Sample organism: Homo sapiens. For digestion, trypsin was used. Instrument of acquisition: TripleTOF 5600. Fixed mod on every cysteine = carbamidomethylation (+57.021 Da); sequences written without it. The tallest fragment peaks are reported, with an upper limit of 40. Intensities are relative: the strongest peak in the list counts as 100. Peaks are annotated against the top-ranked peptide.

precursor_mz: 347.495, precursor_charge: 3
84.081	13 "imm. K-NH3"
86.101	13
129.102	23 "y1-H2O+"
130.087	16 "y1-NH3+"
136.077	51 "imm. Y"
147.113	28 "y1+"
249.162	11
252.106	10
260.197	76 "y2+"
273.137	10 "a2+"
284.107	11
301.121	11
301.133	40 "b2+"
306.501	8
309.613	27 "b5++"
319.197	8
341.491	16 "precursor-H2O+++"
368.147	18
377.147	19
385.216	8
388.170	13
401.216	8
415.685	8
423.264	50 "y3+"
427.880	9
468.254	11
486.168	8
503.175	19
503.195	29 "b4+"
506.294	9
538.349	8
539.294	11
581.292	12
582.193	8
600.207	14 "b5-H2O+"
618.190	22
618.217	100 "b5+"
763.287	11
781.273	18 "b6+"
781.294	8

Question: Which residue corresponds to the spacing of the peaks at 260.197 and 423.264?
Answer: Gap of 163.067 observed, consistent with residue mass 163.063 for tyrosine (Y).

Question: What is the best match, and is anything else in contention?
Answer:
* YHSDDYIK | confident